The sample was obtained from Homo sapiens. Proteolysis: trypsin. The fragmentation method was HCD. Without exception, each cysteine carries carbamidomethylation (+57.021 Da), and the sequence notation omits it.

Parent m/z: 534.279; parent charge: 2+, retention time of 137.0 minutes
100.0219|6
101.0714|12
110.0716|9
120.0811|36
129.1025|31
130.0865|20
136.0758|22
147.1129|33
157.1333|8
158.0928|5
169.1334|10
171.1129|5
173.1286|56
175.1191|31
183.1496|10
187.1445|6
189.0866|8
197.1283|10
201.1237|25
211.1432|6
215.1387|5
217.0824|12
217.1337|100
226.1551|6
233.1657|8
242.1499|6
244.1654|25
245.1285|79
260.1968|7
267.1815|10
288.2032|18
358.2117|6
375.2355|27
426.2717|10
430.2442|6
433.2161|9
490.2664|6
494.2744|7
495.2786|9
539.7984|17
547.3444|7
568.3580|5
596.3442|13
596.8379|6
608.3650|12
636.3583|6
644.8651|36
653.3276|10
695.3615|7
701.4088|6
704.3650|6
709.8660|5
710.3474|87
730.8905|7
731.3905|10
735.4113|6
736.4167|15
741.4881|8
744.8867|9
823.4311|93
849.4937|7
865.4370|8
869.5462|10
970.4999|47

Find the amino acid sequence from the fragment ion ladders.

Charge 2+ and m/z 534.279 put the neutral mass of the precursor at 1066.543 Da.

Start at 19.018 (water plus a proton) and follow the y series from the C-terminus:
y1 175.1191: +156.1013 = R
y2 288.2032: +113.0841 = L/I
y3 375.2355: +87.0323 = S
y4 490.2664: +115.0309 = D
y5 653.3276: +163.0612 = Y
y6 710.3474: +57.0198 = G
y7 823.4311: +113.0837 = L/I
y8 970.4999: +147.0688 = F
Gap from the last y ion to MH+: 97.05 = P

Take a proton (1.007) as the start and read the b series from the N-terminus:
b2 245.1285: +244.1212 = tentatively F + P, or L/I + M, order unknown
b3 358.2117: +113.0832 = L/I

Match: PFIGYDSLR, calculated mass 1066.545 Da. Telling L from I takes more than these masses.

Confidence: very high
Fragment ions:
120.0811	Imm-F
136.0758	Imm-Y
158.0928	y1-NH3
171.1129	internal IG
173.1286	internal SL-CO
175.1191	y1
201.1237	internal SL
217.1337	a2
245.1285	b2
288.2032	y2
358.2117	b3
375.2355	y3
490.2664	y4
653.3276	y5
710.3474	y6
823.4311	y7
970.4999	y8